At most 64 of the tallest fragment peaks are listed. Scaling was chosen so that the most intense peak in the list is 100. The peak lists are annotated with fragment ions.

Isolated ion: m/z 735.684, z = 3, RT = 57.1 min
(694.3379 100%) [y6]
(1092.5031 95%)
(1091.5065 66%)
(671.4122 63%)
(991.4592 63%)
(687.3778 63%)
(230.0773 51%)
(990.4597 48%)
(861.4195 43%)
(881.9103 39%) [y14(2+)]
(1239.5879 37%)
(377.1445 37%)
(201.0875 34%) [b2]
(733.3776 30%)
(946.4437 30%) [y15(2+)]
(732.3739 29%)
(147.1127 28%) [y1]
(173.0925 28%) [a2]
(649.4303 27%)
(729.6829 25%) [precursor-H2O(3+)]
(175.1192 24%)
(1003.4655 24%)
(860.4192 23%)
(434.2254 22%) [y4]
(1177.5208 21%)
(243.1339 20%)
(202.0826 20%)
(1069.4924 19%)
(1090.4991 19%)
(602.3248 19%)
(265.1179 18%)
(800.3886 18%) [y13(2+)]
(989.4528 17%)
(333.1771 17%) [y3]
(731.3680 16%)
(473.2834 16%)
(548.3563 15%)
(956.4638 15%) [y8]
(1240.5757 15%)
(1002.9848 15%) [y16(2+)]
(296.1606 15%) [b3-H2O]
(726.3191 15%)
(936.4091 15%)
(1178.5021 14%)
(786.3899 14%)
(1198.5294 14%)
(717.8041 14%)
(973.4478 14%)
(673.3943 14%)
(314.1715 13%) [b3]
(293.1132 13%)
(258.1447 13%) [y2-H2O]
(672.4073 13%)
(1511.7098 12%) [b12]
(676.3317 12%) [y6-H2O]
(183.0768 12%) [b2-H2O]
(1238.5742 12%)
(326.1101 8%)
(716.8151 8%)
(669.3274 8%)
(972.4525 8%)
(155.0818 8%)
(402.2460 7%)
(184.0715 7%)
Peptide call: EALEYKDREDYVPYTGEK
Assignment confidence: 99%
Chemical formula: C98H145N23O35; Theoretical neutral mass: 2204.0273 Da; Share of listed intensity explained: 28%; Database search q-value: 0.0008; Order taken from the database: E1-A2, K6-D10, Y11-V12, P13-Y14, G16-E17

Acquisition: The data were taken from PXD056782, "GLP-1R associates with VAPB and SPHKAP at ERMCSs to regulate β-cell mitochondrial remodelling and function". The sample is from Rattus norvegicus. The study asks how the activated GLP-1 receptor in pancreatic beta cells links to mitochondrial remodelling. Anti-FLAG co-immunoprecipitates from rat INS-1 832/3 cells stably expressing SNAP/FLAG-tagged human GLP-1R were analysed by label-free LC-MS/MS to define receptor interactors under vehicle versus brief agonist stimulation. For digestion, trypsin was used. Instrument used: Q Exactive. Fragmentation used: HCD.